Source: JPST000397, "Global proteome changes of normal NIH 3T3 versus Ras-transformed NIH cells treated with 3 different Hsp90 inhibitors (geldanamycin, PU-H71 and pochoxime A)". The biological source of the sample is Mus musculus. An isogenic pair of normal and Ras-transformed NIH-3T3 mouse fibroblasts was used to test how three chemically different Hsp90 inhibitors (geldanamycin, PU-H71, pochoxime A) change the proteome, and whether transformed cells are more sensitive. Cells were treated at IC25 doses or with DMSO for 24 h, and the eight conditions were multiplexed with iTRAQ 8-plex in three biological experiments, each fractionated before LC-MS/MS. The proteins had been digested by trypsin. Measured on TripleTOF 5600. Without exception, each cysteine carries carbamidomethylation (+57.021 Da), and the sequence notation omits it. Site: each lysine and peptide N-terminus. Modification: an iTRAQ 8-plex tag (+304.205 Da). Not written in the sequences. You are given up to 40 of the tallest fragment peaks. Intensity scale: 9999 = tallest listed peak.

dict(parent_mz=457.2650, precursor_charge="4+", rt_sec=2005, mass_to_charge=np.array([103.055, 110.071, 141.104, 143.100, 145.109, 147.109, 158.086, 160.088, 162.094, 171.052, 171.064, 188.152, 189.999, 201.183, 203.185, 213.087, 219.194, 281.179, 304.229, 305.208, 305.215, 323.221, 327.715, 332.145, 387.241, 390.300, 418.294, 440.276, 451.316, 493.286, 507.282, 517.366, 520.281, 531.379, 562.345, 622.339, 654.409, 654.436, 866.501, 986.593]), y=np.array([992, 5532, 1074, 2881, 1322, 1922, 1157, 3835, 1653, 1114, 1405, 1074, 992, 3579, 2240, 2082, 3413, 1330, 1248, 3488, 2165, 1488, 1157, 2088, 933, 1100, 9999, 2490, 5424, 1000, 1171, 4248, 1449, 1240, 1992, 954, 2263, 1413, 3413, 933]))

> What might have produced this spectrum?
1) LVHPDFFSQK: confident, 99%

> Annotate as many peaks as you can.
{"y1+": 451.316, "b1+": 418.294, "b2+": 517.366, "b3+": 654.436, "b3++": 327.715, "b5+": 866.501, "b6++": 507.282, "y2-NH3+": 562.345, "a1+": 390.300, "imm H": 110.071}

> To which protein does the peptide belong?
Iron-sulfur cluster co-chaperone protein HscB (Hscb, Q8K3A0), residues 99 to 108.

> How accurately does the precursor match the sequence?
The error is -2.1 ppm relative to the theoretical m/z of 457.2660.